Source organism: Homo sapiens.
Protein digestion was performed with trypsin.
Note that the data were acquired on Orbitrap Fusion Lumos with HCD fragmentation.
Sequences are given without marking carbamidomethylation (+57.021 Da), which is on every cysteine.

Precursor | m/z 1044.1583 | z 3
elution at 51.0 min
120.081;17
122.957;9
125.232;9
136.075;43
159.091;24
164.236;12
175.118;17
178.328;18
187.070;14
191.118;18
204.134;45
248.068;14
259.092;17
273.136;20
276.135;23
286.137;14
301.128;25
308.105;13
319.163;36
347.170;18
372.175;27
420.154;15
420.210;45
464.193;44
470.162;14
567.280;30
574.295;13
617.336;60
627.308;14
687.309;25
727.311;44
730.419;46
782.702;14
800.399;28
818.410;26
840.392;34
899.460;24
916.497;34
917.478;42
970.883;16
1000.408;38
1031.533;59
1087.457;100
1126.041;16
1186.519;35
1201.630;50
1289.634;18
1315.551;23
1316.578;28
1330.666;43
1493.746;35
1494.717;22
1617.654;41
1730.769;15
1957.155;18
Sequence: AFGAAGETIVIEELLDGEEVSCLCFTDGK 99%
Formula: C135H212N32O49S2 | Monoisotopic mass: 3129.4522 Da | Source protein: Trifunctional purine biosynthetic protein adenosine-3 (GART, P22102) | Residues: 179-207 | Taxon: Homo sapiens | Measured neutral mass: 3129.453 Da
Annotation: y2+ = 204.134; y3+ = 319.163; y4+ = 420.210; y5+ = 567.280; y6+ = 727.311; y7+ = 840.392; y8+ = 1000.408; y9+ = 1087.457; y10+ = 1186.519; y11+ = 1315.551; b3+ = 276.135; b4+ = 347.170; b9+ = 818.410; b10+ = 917.478; b8-H2O+ = 687.309; b9-H2O+ = 800.399; b10-H2O+ = 899.460; a2+ = 191.118; int(GE) = 187.070; int(EE) = 259.092; int(CF) = 308.105; int(IEE) = 372.175; immonium F = 120.081